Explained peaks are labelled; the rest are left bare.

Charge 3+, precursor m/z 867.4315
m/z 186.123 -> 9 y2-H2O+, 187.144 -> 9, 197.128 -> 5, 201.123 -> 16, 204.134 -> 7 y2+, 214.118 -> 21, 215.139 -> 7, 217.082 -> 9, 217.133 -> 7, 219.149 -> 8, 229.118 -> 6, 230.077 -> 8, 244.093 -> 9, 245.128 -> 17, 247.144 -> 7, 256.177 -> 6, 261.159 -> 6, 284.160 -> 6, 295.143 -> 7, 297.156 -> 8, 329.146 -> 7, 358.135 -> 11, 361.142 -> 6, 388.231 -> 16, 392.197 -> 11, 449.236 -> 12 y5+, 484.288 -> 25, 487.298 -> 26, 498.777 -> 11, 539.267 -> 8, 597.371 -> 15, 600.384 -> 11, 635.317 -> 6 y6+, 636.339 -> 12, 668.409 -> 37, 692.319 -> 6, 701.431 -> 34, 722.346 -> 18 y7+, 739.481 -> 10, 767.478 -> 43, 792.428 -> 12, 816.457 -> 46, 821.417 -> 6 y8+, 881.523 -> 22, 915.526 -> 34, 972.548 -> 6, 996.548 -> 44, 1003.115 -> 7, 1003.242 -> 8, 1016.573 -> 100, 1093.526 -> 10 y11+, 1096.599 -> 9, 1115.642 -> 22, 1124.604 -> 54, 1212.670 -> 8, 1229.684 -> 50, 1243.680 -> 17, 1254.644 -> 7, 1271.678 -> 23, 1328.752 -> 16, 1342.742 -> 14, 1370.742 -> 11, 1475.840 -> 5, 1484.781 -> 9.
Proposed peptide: ASFNNVMVTITDTLGNTVSWSSAGK
Conf.: 90%
Mods: none; Molecular formula: C112H178N30O39S; Monoisotopic mass: 2599.2588 Da; Precursor error: +5.3 ppm; Bond coverage: 6 of 24; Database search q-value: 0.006; Precursor neutral mass: 2599.273 Da; Order not fixed by the main ion series: A1-L14, G15-T17, S21-A23, G24-K25
Another precursor seems to contribute: VRLDIAVNDQFVNVTVDTIVAAAR, 3+, precursor 867.14. Ions: 256.177: b2+; 388.231: y4+; 484.288: b4+; 487.298: y5+; 597.371: b5+; 600.384: y6+; 668.409: b6+; 701.431: y7+; 767.478: b7+; 816.457: y8+; 881.523: b8+; 915.526: y9+; 996.548: b9+; 1016.573: y10+; 1115.642: y11+; 1124.604: b10+; 1229.684: y12+; 1271.678: b11+; 1328.752: y13+; 1370.742: b12+; 1484.781: b13+

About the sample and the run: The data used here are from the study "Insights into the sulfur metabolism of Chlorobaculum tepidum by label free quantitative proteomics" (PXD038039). The sample was taken from Chlorobaculum tepidum TLS. Enzyme used for proteolysis: trypsin. Ion dissociation was performed by HCD.